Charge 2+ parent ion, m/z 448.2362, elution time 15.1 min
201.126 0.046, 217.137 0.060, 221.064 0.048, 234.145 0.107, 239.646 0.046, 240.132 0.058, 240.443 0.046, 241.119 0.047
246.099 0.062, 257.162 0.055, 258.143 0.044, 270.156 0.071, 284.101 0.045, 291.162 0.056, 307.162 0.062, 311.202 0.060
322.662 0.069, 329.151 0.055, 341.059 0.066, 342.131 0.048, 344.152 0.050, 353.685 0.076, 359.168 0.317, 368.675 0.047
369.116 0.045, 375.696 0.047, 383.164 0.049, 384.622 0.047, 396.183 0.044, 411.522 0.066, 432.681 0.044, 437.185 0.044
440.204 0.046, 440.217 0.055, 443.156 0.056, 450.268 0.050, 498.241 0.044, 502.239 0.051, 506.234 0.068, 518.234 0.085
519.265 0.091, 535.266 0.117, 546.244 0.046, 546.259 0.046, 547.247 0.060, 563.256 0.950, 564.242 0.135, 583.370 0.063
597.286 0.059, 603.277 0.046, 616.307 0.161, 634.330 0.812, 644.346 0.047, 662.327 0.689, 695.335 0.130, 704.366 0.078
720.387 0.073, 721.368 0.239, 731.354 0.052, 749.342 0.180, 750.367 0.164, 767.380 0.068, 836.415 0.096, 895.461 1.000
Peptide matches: {"RSDFGVSK": 0.90}
PTMs: none
Elemental formula: C38H62N12O13
Calculated monoisotopic mass: 894.4559 Da
Precursor mass error: +2.1 ppm
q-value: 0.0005
Observed mass: 894.458 Da
Peak labels: 895.461 p; 563.256 b5; 634.330 a6; 662.327 b6; 359.168 b3; 535.266 a5; 234.145 y2; 322.662 b6-H2O^2; 506.234 b4; 731.354 b7-H2O

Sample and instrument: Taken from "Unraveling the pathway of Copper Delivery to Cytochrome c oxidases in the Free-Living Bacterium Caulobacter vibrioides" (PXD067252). The origin of the sample is Caulobacter vibrioides NA1000. Conditions of this sample: strain: NA1000; material: whole cells. The protease here was trypsin. Mass spectrometer: timsTOF Pro.